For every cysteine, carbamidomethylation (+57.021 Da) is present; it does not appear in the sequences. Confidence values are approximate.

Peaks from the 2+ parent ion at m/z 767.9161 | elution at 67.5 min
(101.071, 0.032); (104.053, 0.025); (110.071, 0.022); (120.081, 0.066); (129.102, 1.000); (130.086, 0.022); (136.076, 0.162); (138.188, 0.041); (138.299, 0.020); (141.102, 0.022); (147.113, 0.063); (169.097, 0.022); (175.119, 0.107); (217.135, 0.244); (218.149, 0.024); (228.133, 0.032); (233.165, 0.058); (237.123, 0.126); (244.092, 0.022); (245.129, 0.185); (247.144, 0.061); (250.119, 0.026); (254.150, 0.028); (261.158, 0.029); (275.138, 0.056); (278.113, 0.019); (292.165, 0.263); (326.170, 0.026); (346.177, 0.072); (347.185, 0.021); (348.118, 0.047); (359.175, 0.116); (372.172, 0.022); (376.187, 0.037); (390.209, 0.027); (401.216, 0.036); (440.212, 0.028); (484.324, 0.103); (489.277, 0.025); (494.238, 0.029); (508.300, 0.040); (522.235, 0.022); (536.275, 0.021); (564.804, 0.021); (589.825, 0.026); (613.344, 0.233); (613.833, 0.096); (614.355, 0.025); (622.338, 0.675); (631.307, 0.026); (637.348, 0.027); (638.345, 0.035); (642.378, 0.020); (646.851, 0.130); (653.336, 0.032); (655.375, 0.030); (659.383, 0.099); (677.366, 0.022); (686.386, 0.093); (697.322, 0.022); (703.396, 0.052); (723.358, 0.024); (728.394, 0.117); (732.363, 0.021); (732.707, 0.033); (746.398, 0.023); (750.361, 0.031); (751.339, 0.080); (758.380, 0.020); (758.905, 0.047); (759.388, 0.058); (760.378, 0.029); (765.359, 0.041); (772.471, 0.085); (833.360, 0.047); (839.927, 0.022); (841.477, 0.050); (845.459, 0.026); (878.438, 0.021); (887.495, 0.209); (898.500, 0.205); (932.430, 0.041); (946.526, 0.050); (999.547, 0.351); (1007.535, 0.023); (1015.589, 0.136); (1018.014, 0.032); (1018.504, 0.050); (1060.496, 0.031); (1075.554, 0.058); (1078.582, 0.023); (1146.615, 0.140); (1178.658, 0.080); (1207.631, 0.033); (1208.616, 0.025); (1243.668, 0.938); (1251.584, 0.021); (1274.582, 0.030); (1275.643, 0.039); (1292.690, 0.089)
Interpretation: YKPFTGLDEPVIR
Assignment confidence: confident
Modifications: none; Intensity explained: 46%; Bond coverage: 9 of 12; Order taken from the database: D8-E9, P10-I12
Annotated peaks: 120.081 = Imm-F, 136.076 = Imm-Y, 175.119 = y1, 217.135 = internal PF-CO, 245.129 = internal PF, 275.138 = b2-NH3, 292.165 = b2, 326.170 = internal EPV, 346.177 = internal PFT, 484.324 = y4, 564.804 = y10-H2O++, 622.338 = y11++, 631.307 = internal PFTGLD, 686.386 = y12++, 728.394 = y6, 758.905 = precursor-H2O++, 841.477 = y7, 898.500 = y8, 999.547 = y9, 1146.615 = y10, 1243.668 = y11
Probable second peptide in the scan: MINYKDLGLVNTR, 2+, precursor 768.91. Ions: 359.175 = b3, 390.209 = y3, 489.277 = y4, 522.235 = b4, 659.383 = y6, 765.359 = b6, 772.471 = y7, 878.438 = b7, 887.495 = y8, 1015.589 = y9, 1178.658 = y10, 1292.690 = y11

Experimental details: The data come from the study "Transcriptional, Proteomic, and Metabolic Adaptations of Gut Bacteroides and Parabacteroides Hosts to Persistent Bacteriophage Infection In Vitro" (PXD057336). Peptides were generated by digestion with trypsin. Run on Orbitrap Exploris 480, fragmented with HCD.